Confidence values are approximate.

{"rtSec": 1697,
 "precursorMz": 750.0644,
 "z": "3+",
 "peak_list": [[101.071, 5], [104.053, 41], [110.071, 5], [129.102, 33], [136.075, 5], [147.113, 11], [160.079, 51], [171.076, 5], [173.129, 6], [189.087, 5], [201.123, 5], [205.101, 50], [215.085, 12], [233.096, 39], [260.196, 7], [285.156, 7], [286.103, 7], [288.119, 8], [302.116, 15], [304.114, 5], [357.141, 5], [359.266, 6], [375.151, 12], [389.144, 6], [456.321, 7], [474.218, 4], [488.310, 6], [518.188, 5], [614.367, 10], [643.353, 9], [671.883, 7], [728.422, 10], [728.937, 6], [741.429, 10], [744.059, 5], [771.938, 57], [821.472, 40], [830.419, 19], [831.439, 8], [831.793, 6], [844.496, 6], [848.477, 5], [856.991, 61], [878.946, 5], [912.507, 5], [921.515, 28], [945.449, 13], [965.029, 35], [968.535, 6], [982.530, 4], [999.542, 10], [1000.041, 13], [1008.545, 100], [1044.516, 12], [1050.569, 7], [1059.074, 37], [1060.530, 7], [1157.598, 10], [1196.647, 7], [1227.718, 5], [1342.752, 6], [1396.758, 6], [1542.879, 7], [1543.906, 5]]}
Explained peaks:
104.053	Imm-M
129.102	y1-H2O
147.113	y1
171.076	TS-H2O internal
173.129	SI-CO internal
189.087	TS internal
201.123	SI internal
205.101	a2
215.085	b2-H2O
233.096	b2
260.196	y2
286.103	SSE-H2O internal
288.119	SEA internal
302.116	b3-H2O
304.114	SSE internal
359.266	y3
375.151	SSEA internal
488.310	y4
518.188	b5-H2O
614.367	y10(2+)
671.883	y11(2+)
728.422	y12(2+)
744.059	prec-H2O(3+)
771.938	y13(2+)
821.472	y14(2+)
844.496	y7
848.477	y15-NH3(2+)
856.991	y15(2+)
912.507	y16-H2O(2+)
921.515	y16(2+)
965.029	y17(2+)
999.542	y18-H2O(2+)
1000.041	y18-NH3(2+)
1008.545	y18(2+)
1059.074	y19(2+)
1227.718	y10
1342.752	y11
1542.879	y13
Top candidate: MTSSEAVSIDLNRPMKEVLK
Estimated probability: 99%
Modified residues: none | Monoisotopic mass: 2247.1603 Da | Precursor error: +4.9 ppm | Intensity explained: 76% | Bonds covered: 15 of 19 | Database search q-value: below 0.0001 | Precursor neutral mass: 2247.171 Da

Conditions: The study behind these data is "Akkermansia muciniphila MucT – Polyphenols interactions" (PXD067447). Taxonomy: Akkermansia muciniphila ATCC BAA-835. Sample details: strain: MucT (ATCC BAA-835); material: cells; medium: basal medium; treatment: vehicle control; time: 12 h. Digestion enzyme: trypsin. Run on Orbitrap Exploris 480, fragmented with HCD.